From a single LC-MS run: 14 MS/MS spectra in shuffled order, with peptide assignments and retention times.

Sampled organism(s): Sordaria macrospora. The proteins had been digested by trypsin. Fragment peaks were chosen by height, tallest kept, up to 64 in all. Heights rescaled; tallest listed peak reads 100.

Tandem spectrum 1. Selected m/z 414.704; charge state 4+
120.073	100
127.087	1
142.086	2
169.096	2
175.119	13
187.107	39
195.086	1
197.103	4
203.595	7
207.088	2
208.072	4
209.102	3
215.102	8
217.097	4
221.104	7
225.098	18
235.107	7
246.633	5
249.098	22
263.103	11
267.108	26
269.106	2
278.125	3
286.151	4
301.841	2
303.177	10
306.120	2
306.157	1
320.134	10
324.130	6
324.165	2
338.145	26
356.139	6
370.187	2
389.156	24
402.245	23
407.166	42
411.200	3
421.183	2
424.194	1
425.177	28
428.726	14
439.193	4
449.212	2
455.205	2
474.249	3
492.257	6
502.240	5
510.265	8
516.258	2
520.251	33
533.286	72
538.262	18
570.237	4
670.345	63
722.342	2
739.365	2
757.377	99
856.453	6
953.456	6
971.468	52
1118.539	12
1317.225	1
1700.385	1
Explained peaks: y1 (175.119); y2 (303.177); y3 (402.245); y4 (533.286); y5 (670.345); y6 (757.377); y7 (856.453); y7 2+ (428.726); y7 3+ (286.151); y8 (971.468); y9 (1118.539); b2 (267.108); b3 (338.145); b4 (425.177); b5 (538.262); y4-NH3 (516.258); y6-H2O (739.365); y6-H2O 2+ (370.187); y8-H2O (953.456); b2-H2O (249.098); b3-H2O (320.134); b4-H2O (407.166); b5-H2O (520.251); a5 (510.265); int VS-H2O (169.096); int VS (187.107); int SH-CO (197.103); int SH-H2O (207.088); int HA (209.102); int DV (215.102); int SH (225.098); int FD-CO (235.107); int FD (263.103); int HM (269.106); int VSH-H2O (306.157); int VSH (324.165); int SHM (356.139); int DVSH (439.193); int VSHM (455.205)
Top hit: EHASIFDVSHMVQR
Confidence: 99%
Recorded at 44.6 min

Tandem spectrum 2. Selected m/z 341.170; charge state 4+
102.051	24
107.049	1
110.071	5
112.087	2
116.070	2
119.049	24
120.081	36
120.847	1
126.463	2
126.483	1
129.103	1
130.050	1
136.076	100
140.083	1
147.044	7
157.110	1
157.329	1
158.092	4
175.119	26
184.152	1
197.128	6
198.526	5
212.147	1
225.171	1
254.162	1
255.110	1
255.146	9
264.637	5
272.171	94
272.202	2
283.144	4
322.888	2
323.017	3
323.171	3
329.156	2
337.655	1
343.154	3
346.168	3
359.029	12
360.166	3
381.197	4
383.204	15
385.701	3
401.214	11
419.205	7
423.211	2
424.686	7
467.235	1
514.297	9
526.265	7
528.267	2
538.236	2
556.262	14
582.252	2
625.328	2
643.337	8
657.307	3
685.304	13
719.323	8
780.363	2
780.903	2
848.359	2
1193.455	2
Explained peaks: y1 (175.119); y2 (272.171); y3 (401.214); y4 (514.297); y5 (643.337); y8 2+ (526.265); b5 (719.323); b5 2+ (360.166); b6 (848.359); b6 2+ (424.686); y1-H2O (157.110); y1-NH3 (158.092); y2-H2O (254.162); y2-NH3 (255.146); y3-H2O (383.204); y5-H2O (625.328); a2 (283.144); int FDR (419.205); int RHE (423.211); int DRHE (538.236); int FDRH (556.262); imm. H (110.071); imm. R-NH3 (112.087); imm. F (120.081); imm. Y (136.076)
Top hit: YFDRHEIEPR
Confidence: 99%
Recorded at 16.5 min

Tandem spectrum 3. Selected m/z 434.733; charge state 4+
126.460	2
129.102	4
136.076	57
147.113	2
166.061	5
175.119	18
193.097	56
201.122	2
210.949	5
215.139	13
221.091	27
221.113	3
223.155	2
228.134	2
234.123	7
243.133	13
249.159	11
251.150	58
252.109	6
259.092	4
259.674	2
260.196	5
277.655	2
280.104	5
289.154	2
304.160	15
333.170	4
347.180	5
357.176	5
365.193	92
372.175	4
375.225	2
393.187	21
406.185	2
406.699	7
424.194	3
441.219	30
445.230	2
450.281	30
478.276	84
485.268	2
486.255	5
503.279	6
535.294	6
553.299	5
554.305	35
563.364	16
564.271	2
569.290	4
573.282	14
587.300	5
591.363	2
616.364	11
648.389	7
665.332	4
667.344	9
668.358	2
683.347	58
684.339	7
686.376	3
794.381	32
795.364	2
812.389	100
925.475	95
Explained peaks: y1 (175.119); y2 (304.160); y3 (441.219); y3 2+ (221.113); y4 (554.305); y4 2+ (277.655); y5 (683.347); y6 (812.389); y6 2+ (406.699); y7 (925.475); y9 2+ (573.282); y11 2+ (686.376); b2 (251.150); b3 (365.193); b4 (478.276); b5 (591.363); b6 (648.389); y3-NH3 (424.194); y5-H2O (665.332); y5-H2O 2+ (333.170); y6-H2O (794.381); y6-NH3 (795.364); y9-H2O 2+ (564.271); b3-H2O (347.180); a2 (223.155); a4 (450.281); a5 (563.364); int GY-CO (193.097); int LE-CO (215.139); int GY (221.091); int NL (228.134); int LE (243.133); int HN (252.109); int EE (259.092); int LEE (372.175); imm. Y (136.076)
Top hit: IHNLIGYLEELHER
Confidence: 99%
Recorded at 58.5 min

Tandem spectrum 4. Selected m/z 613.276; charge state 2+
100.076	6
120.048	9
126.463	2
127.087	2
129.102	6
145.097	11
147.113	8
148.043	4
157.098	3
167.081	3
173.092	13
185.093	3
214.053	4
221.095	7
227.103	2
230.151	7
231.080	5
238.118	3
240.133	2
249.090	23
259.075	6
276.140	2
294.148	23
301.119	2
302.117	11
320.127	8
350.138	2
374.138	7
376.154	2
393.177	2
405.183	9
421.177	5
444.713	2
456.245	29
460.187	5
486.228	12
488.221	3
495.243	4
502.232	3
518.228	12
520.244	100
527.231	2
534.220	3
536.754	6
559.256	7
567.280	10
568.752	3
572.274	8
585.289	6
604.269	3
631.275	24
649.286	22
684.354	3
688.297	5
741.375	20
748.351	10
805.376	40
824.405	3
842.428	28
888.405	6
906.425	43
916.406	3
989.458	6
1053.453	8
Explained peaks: y1 (147.113); y2 (294.148); y4 (520.244); y5 (649.286); y6 (748.351); y7 (805.376); y8 (906.425); y9 (1053.453); y9 2+ (527.231); b2 (173.092); b3 (320.127); b4 (421.177); y1-H2O (129.102); y2-CH4SO (230.151); y2-H2O (276.140); y3-H2O (405.183); y4-CH4SO (456.245); y4-H2O (502.232); y5-CH4SO (585.289); y5-H2O (631.275); y6-CH4SO (684.354); y7-CH4SO (741.375); y8-CH4SO (842.428); y8-H2O (888.405); y8-H2O 2+ (444.713); y9-CH4SO (989.458); y9-H2O 2+ (518.228); y10-H2O 2+ (568.752); b3-H2O (302.117); b5-H2O (460.187); b6-H2O (559.256); b7-H2O (688.297); a2 (145.097); a4 (393.177); prec-H2O 2+ (604.269); int GV (157.098); int TM[Oxidation]-CO (221.095); int EP (227.103); int TM[Oxidation]-H2O (231.080); int TM[Oxidation] (249.090); int TM[Oxidation]T (350.138); int PEM[Oxidation] (374.138)
Top hit: ATM[Oxidation]TGVEPEM[Oxidation]K
Confidence: 99%
Recorded at 14.5 min

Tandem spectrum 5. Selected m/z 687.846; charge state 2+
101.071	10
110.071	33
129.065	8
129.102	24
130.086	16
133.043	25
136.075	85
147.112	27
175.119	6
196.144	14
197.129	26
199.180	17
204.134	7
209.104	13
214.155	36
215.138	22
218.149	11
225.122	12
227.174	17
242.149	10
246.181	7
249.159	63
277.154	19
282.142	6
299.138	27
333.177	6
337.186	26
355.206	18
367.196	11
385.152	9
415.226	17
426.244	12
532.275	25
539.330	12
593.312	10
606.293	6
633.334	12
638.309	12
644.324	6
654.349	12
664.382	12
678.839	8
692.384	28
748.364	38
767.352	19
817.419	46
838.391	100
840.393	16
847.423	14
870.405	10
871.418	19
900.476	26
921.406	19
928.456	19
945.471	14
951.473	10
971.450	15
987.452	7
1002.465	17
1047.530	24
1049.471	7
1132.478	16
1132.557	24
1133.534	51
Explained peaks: y1 (147.112); y2 (218.149); y3 (355.206); y4 (426.244); y5 (539.330); y6 (654.349); y7 (817.419); y8 (945.471); y10 (1133.534); b2 (242.149); y1-H2O (129.102); y1-NH3 (130.086); y8-NH3 (928.456); b2-NH3 (225.122); b3-NH3 (282.142); b9-H2O (1002.465); a1 (101.071); a2 (214.155); prec-H2O 2+ (678.839); imm. H (110.071); imm. Y (136.075)
Top hit: QIGMQYDLAHAK
Confidence: 99%
Recorded at 31.1 min

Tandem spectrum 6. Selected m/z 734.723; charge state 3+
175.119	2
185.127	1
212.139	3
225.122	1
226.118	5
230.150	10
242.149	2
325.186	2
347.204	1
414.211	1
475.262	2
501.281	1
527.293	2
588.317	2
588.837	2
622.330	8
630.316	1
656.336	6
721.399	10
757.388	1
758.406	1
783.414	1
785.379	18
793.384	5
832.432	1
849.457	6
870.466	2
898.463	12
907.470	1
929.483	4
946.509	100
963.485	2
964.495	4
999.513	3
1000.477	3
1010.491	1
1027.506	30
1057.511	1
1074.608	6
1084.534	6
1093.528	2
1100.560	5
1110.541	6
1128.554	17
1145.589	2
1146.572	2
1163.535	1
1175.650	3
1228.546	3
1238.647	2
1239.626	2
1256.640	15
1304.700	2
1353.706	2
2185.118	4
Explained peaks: y1 (175.119); y3 (347.204); y4 (475.262); y5 (622.330); y6 (721.399); y7 (849.457); y8 (946.509); y9 (1074.608); y10 (1175.650); y11 (1304.700); b3 (414.211); b4 (527.293); b5 (656.336); b6 (785.379); b7 (898.463); b8 (1027.506); b9 (1128.554); b10 (1256.640); b11 (1353.706); y7-NH3 (832.432); y8-NH3 (929.483); b9-H2O (1110.541); b10-H2O (1238.647); b10-NH3 (1239.626); a6 (757.388); a7 (870.466); a8 (999.513); a9 (1100.560); int TK-H2O (212.139); int PQ (226.118); int TK (230.150); int PQV (325.186)
Top hit: RQELEELETKPQVFQATR
Confidence: 99%
Recorded at 39.1 min

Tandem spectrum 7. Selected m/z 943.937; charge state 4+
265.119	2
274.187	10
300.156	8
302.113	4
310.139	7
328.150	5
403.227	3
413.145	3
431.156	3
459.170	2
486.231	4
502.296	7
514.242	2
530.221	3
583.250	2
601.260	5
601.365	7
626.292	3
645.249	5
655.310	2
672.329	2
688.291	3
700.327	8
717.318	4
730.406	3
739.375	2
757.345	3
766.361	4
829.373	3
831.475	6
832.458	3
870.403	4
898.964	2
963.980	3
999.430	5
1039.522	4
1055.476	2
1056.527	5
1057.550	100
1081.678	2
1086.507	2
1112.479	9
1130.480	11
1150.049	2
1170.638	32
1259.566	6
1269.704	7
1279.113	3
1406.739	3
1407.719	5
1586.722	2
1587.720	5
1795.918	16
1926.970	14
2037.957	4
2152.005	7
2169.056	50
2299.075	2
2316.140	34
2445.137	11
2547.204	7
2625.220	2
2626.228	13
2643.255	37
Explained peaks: y2 (274.187); y3 (403.227); y4 (502.296); y5 (601.365); y6 (730.406); y9 (1057.550); y10 (1170.638); y11 (1269.704); y12 (1406.739); y16 (1795.918); y17 (1926.970); y17 2+ (963.980); y19 2+ (1056.527); y20 (2169.056); y21 (2316.140); y22 (2445.137); y24 (2643.255); b3 (300.156); b4 (486.231); b5 (601.260); b6 (700.327); b7 (829.373); b9 (1130.480); y9-H2O (1039.522); y18-NH3 (2037.957); y20-NH3 (2152.005); y21-NH3 (2299.075); y21-NH3 2+ (1150.049); y24-H2O (2625.220); y24-NH3 (2626.228); b5-H2O (583.250); b9-H2O (1112.479); a6 (672.329); int WD (302.113); int PTE-H2O (310.139); int PTE (328.150); int EWD-H2O (413.145); int EWD (431.156); int DVED (459.170); int EWDV (530.221)
Top hit: GLEWDVEDWPTEFGGQMSTSNHVLPETEVVEVR
Confidence: 90%
Recorded at 92.1 min

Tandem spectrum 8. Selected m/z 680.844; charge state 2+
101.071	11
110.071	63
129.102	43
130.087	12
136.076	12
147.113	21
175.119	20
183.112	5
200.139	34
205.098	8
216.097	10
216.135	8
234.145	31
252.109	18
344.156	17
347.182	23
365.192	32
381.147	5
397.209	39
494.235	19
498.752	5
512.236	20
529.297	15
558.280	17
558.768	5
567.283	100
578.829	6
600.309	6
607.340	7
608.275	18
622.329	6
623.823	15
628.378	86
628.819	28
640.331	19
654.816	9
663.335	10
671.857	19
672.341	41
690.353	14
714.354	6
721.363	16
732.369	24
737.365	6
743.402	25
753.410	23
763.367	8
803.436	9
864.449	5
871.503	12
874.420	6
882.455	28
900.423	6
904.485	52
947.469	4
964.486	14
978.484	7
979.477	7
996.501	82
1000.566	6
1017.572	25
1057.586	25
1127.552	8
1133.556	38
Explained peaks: y1 (147.113); y2 (234.145); y3 (397.209); y4 (512.236); y5 (640.331); y6 (753.410); y7 (882.455); y8 (996.501); y8 2+ (498.752); y9 (1133.556); y9 2+ (567.283); y10 2+ (623.823); b3 (365.192); b5 (608.275); b6 (721.363); b8 (964.486); b9 (1127.552); y1-H2O (129.102); y1-NH3 (130.087); y2-H2O (216.135); y7-H2O (864.449); y8-H2O (978.484); y8-NH3 (979.477); y9-H2O 2+ (558.280); y9-NH3 2+ (558.768); b3-H2O (347.182); b8-NH3 (947.469); a2 (200.139); prec-NH3 2+ (672.341); int HN (252.109); int LHNE (494.235); imm. H (110.071); imm. Y (136.076)
Top hit: NLHNEIKDYSK
Confidence: 99%
Likely interfering peptide: FGVGQKDPEVKR/2 at m/z 680.37, with y1 (175.119); b2 (205.098); y5 (628.378); b7 (732.369); y6 (743.402); y7 (871.503)
Recorded at 8.7 min

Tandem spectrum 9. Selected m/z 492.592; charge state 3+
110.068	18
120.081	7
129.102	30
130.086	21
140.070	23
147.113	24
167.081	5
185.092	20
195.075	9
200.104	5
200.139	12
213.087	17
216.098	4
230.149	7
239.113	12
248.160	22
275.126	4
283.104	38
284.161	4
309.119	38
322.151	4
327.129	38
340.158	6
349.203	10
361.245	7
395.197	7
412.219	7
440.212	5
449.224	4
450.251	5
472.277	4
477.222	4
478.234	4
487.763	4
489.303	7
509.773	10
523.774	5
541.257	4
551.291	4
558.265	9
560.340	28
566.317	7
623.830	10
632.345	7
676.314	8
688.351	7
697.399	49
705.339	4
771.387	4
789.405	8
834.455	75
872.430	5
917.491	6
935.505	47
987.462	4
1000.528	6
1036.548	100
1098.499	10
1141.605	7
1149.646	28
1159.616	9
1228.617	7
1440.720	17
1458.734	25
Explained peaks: y1 (147.113); y2 (248.160); y3 (361.245); y4 (489.303); y5 (560.340); y6 (697.399); y6 2+ (349.203); y7 (834.455); y8 (935.505); y9 (1036.548); y10 (1149.646); y11 2+ (632.345); b2 (213.087); b3 (327.129); b4 (440.212); b5 (541.257); b9 (987.462); b10 2+ (558.265); b11 (1228.617); y1-H2O (129.102); y1-NH3 (130.086); y2-H2O (230.149); y4-NH3 (472.277); y8-H2O (917.491); y9-H2O 2+ (509.773); y10-H2O 2+ (566.317); y11-NH3 2+ (623.830); b2-H2O (195.075); b3-H2O (309.119); b10-NH3 (1098.499); a2 (185.092); a4 (412.219); int AQ (200.104); int TN (216.098); int TH (239.113); int HH (275.126); int TTHH (477.222)
Top hit: [Gln->pyro-Glu]-QTNLTTHHAQLTK
Confidence: 99%
Recorded at 14.5 min

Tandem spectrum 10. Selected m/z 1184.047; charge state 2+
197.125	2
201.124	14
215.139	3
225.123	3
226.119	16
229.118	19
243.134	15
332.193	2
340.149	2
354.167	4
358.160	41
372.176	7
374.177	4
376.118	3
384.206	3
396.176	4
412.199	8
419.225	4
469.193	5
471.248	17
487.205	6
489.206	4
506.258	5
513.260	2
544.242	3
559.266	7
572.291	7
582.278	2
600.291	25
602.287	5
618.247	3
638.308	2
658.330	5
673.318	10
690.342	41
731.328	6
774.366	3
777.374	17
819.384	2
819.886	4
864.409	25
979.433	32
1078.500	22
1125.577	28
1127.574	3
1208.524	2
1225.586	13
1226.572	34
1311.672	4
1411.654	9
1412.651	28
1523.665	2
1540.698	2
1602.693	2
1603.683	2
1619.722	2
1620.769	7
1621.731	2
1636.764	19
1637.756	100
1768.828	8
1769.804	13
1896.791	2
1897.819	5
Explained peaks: y3 (332.193); y4 (419.225); y5 (506.258); y7 (690.342); y8 (777.374); y9 (864.409); y10 (979.433); y11 (1078.500); y13 (1411.654); y15 (1636.764); b2 (229.118); b3 (358.160); b4 (471.248); b5 (600.291); b6 (731.328); y7-NH3 (673.318); y15-NH3 (1619.722); b3-H2O (340.149); b5-H2O (582.278); a2 (201.124); a5 (572.291); int LE-CO (215.139); int LE-H2O (225.123); int PQ (226.119); int LE (243.134); int ELE-H2O (354.167); int ELE (372.176); int LEM (374.177); int PQW (412.199); int PQWF (559.266)
Top hit: DLELEMPQWFVDSSPSSSNAK
Confidence: 99%
Recorded at 93.5 min

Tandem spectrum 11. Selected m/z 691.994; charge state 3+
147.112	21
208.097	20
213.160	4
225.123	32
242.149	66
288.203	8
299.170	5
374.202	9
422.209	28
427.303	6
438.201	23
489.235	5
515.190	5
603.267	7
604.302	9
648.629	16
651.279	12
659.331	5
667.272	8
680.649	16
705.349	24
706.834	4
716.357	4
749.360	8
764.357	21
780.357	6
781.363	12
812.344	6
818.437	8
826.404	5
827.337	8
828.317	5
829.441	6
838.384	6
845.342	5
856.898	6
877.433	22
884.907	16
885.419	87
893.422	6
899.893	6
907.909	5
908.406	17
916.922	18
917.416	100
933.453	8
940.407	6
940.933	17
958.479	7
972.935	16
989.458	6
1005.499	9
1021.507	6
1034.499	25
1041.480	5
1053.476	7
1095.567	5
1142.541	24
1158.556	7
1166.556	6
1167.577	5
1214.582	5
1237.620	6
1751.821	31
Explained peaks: y1 (147.112); y4 (422.209); y6 (651.279); y7 (764.357); y8 (877.433); y9 (1005.499); y10 (1142.541); y17 2+ (916.922); b2 (242.149); b3 (299.170); y17-H2O 2+ (907.909); y17-NH3 2+ (908.406); b2-NH3 (225.123)
Top hit: LQGTNM[Oxidation]EAAHQLINDSGMK
Confidence: 85%
Lower-ranked matches: LQGTNMEAAHQLINDSGM[Oxidation]K, probability 15%
The peaks do not settle the modification site.
Likely interfering peptide: QHTNYNSPVTDLTSNDLR/3 at m/z 692.33, with y2 (288.203); y5 (604.302); y6 (705.349); y7 (818.437); y8 (933.453)
Recorded at 39.3 min

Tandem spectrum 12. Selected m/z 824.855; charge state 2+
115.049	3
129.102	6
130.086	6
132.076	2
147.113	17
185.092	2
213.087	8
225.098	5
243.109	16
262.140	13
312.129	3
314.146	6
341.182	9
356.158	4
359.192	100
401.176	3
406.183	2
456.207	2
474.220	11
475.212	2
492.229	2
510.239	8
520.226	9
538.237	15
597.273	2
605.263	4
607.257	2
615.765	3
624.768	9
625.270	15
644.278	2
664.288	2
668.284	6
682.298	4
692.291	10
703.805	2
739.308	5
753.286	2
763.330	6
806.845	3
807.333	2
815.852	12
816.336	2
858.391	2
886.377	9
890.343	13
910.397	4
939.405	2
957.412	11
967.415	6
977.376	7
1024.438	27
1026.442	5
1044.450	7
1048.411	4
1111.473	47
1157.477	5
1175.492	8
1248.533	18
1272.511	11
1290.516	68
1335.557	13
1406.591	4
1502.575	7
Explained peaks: y1 (147.113); y2 (262.140); y3 (359.192); y4 (474.220); y5 (605.263); y6 (692.291); y7 (763.330); y8 (910.397); y9 (967.415); y10 (1024.438); y11 (1111.473); y12 (1248.533); y12 2+ (624.768); y13 (1335.557); y13 2+ (668.284); y14 (1406.591); y14 2+ (703.805); b2 (115.049); b3 (243.109); b4 (314.146); b5 (401.176); b6 (538.237); b7 (625.270); b8 (682.298); b9 (739.308); b10 (886.377); b11 (957.412); b12 (1044.450); b13 (1175.492); b14 (1290.516); b16 (1502.575); y1-H2O (129.102); y1-NH3 (130.086); y3-H2O (341.182); y4-H2O (456.207); y9-H2O 2+ (475.212); y12-H2O 2+ (615.765); b3-H2O (225.098); b6-H2O (520.226); b7-H2O (607.257); b8-H2O (664.288); b11-H2O (939.405); b12-H2O (1026.442); b13-H2O (1157.477); b14-H2O (1272.511); a6 (510.239); a7 (597.273); prec-H2O 2+ (815.852); prec-NH3 2+ (816.336); int DP-CO (185.092); int DP (213.087); int SHS (312.129)
Top hit: GGQASHSGGFASMDPDK
Confidence: 99%
Recorded at 15.1 min

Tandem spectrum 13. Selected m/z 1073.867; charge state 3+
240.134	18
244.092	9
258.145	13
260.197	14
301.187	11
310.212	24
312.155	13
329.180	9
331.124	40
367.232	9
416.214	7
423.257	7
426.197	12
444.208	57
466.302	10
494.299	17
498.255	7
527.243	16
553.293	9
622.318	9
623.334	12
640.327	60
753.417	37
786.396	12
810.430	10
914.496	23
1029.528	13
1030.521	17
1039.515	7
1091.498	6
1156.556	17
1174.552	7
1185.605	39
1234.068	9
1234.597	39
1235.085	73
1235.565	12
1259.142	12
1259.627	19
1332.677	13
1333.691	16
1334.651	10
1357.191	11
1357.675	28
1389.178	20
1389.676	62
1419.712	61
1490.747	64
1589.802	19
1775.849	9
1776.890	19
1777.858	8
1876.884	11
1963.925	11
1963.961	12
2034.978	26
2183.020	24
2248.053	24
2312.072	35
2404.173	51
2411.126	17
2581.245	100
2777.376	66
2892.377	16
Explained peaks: y2 (260.197); y3 (423.257); y4 (494.299); y5 (623.334); y6 (786.396); y7 (914.496); y8 (1029.528); y11 (1332.677); y12 (1419.712); y13 (1490.747); y14 (1589.802); y18 (1963.961); y23 2+ (1234.068); b3 (258.145); b4 (329.180); b5 (444.208); b7 (640.327); b8 (753.417); b9 (810.430); b12 (1185.605); b21 (2034.978); b3-H2O (240.134); b5-H2O (426.197); b7-H2O (622.318); a4 (301.187); a5 (416.214); int GAD (244.092); int PVL (310.212); int DPV (312.155); int SGAD (331.124); int PVLG (367.232); int PVLGV (466.302); y11 13C (1333.691)
Top hit: LSGADPVLGVEM[Oxidation]ASTGEVASFGVDKYEAYLK
Confidence: 99%
Recorded at 80.8 min

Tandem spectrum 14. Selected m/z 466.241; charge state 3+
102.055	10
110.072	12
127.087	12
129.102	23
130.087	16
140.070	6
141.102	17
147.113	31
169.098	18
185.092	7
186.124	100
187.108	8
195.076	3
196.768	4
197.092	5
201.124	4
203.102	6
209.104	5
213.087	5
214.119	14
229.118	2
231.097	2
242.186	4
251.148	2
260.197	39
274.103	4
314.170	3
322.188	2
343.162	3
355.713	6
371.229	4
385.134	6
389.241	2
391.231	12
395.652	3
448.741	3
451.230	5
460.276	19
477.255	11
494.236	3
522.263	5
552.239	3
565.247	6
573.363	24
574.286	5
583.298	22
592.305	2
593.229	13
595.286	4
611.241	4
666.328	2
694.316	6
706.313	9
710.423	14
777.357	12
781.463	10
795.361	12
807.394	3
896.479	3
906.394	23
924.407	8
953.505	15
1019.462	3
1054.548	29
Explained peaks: y1 (147.113); y2 (260.197); y3 (389.241); y4 (460.276); y5 (573.363); y6 (710.423); y6 2+ (355.713); y7 (781.463); y7 2+ (391.231); y8 (896.479); y8 2+ (448.741); y9 (953.505); y9 2+ (477.255); y10 (1054.548); y11 2+ (592.305); b2 (214.119); b3 (343.162); y1-H2O (129.102); y1-NH3 (130.087); y2-H2O (242.186); y3-H2O (371.229); y11-H2O 2+ (583.298); b2-NH3 (197.092); a2 (186.124); int VE-CO (201.124); int ET-CO (203.102); int AH (209.104); int ET-H2O (213.087); int VE (229.118); int ET (231.097); int HL (251.148); int TGD (274.103); int LAE (314.170); int AHL (322.188); int HLAE (451.230); imm. E (102.055); imm. H (110.072)
Top hit: NVETGDAHLAELK
Confidence: 99%
Recorded at 25.5 min